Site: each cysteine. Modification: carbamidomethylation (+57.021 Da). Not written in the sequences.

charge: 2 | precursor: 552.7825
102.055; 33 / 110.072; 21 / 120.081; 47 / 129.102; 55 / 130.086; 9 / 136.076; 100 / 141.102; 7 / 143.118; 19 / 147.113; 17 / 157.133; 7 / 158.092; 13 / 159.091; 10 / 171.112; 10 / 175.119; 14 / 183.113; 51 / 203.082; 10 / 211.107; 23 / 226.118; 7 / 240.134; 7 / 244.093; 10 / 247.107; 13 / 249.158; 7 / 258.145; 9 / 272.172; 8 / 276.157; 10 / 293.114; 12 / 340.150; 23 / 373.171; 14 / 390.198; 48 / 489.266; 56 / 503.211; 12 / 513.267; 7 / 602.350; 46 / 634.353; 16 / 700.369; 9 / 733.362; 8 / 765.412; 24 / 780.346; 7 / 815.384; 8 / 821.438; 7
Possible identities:
  [Gln->pyro-Glu]-QVEYLVNEK: 99%
Modified residues: cyclisation to pyroglutamate on the N-terminus
Formula: C50H77N11O17
Matched intensity: 68%
Cleavages seen: 7 of 8
What each peak is:
102.055; 33 imm. E / 110.072; 21 ? / 120.081; 47 ? / 129.102; 55 y1-H2O / 130.086; 9 y1-NH3 / 136.076; 100 imm. Y / 141.102; 7 ? / 143.118; 19 ? / 147.113; 17 y1 / 157.133; 7 ? / 158.092; 13 ? / 159.091; 10 ? / 171.112; 10 ? / 175.119; 14 ? / 183.113; 51 a2 / 203.082; 10 ? / 211.107; 23 b2 / 226.118; 7 ? / 240.134; 7 ? / 244.093; 10 NE internal / 247.107; 13 ? / 249.158; 7 ? / 258.145; 9 y2-H2O / 272.172; 8 ? / 276.157; 10 y2 / 293.114; 12 EY internal / 340.150; 23 b3 / 373.171; 14 y3-NH3 / 390.198; 48 y3 / 489.266; 56 y4 / 503.211; 12 b4 / 513.267; 7 ? / 602.350; 46 y5 / 634.353; 16 ? / 700.369; 9 ? / 733.362; 8 ? / 765.412; 24 y6 / 780.346; 7 ? / 815.384; 8 ? / 821.438; 7 ?

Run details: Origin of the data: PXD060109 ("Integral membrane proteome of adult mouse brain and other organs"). The sample was obtained from Mus musculus. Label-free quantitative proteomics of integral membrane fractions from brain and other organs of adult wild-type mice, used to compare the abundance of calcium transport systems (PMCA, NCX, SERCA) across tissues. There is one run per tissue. The sample: genotype: wild type; material: skeletal muscle; extract: integral membrane fraction (carbonate-extracted); time: adult. Digest: trypsin.